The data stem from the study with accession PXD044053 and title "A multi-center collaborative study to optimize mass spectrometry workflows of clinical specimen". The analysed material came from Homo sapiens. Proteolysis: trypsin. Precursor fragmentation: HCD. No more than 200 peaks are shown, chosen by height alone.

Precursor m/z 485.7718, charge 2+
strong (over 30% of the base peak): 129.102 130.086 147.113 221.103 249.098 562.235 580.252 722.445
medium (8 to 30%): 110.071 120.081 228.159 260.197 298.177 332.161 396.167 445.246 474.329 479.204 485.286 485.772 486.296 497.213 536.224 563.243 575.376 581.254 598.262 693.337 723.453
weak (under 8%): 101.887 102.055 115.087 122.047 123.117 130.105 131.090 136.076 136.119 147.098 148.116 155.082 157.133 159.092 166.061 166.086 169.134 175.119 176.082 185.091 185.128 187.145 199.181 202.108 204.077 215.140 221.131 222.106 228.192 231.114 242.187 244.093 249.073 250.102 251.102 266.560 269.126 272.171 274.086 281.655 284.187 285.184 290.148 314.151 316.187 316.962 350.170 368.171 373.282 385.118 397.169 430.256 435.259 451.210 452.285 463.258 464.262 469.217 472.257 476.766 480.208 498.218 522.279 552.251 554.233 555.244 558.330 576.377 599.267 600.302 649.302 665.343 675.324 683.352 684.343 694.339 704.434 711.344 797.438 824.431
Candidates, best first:
- [-17.0265]-QHFTTLIK (0.99)
Mods: cyclisation to pyroglutamate on the N-terminus
Molecular formula: C46H71N11O12
Precursor mass error: +0.7 ppm
Explained intensity: 74%
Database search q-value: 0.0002
Neutral mass: 969.529 Da
Order not shown by the fragments: none
Ions assigned: 249.098 [b2] | 147.113 [y1] | 221.103 [a2] | 580.252 [b5-H2O] | 130.086 [y1-NH3] | 129.102 [y1-H2O] | 722.445 [y6] | 396.167 [b3] | 260.197 [y2] | 575.376 [y5] | 485.772 [p++] | 598.262 [b5] | 693.337 [b6-H2O] | 497.213 [b4] | 110.071 [immonium H] | 581.254 [b5-H2O 13C] | 332.161 [int. FTT-H2O] | 474.329 [y4] | 298.177 [int. TTL-H2O] | 479.204 [b4-H2O] | 723.453 [y6 13C] | 120.081 [immonium F] | 463.258 [int. FTTL] | 250.102 [b2 13C] | 316.187 [int. TTL] | 215.140 [int. TL] | 373.282 [y3] | 694.339 [b6-H2O 13C] | 476.766 [p-H2O++] | 599.267 [b5 13C] | 498.218 [b4 13C] | 350.170 [int. FTT] | 397.169 [b3 13C] | 242.187 [y2-H2O] | 711.344 [b6] | 222.106 [a2 13C] | 430.256 [y7++] | 368.171 [a3] | 576.377 [y5 13C] | 480.208 [b4-H2O 13C] | 131.090 [y1-NH3 13C] | 704.434 [y6-H2O] | 187.145 [int. TL-CO] | 464.262 [int. FTTL 13C] | 683.352 [a6] | 130.105 [y1-H2O 13C] | 824.431 [b7] | 469.217 [a4] | 148.116 [y1 13C]